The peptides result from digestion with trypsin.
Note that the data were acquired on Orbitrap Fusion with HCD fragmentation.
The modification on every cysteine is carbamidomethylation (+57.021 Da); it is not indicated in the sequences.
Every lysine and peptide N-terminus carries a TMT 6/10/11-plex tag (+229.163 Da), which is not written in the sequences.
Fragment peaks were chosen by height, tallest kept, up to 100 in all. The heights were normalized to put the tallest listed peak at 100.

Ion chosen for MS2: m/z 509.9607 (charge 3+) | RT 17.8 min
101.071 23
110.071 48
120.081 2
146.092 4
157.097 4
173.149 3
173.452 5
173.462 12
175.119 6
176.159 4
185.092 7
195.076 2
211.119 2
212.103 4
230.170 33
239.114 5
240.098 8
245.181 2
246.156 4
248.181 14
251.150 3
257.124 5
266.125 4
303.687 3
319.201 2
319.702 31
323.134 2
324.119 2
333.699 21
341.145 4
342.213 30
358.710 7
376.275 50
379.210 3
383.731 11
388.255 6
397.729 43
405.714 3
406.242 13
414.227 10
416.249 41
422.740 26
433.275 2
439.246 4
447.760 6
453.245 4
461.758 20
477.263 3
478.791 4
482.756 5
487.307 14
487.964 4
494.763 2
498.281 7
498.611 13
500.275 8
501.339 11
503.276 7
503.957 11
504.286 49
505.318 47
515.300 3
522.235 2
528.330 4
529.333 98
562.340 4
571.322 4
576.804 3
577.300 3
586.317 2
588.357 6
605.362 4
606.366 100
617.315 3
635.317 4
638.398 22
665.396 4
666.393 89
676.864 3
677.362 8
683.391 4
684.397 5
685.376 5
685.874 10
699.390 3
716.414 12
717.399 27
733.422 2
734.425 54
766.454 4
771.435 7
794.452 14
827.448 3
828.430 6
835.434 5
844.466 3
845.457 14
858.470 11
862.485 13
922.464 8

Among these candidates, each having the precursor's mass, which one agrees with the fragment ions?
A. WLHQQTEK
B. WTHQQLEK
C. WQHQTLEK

A
Matched b and y fragment ions: 15 for A, 4 for B and 4 for C.

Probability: 0.99
Assignments:
Imm-Q 101.071
Imm-H 110.071
cleaved tag 230.170
internal LH 251.150
internal QQ 257.124
internal HQ 266.125
y3(2+) 303.687
b3(2+) 333.699
y4-H2O(2+) 358.710
y1 376.275
internal LHQ 379.210
a1 388.255
b4(2+) 397.729
b1 416.249
y5-H2O(2+) 422.740
b5-NH3(2+) 453.245
b5(2+) 461.758
y2-H2O 487.307
y6(2+) 500.275
a2 501.339
b6-H2O(2+) 503.276
precursor-H2O(3+) 503.957
precursor-NH3(3+) 504.286
y2 505.318
b2 529.333
b7(2+) 576.804
b7(2+) iso1 577.300
y3-H2O 588.357
y3 606.366
a3 638.398
b3 666.393
y4-H2O 716.414
y4-NH3 717.399
y4 734.425
a4 766.454
b4 794.452
y5-H2O 844.466
y5-NH3 845.457
y5 862.485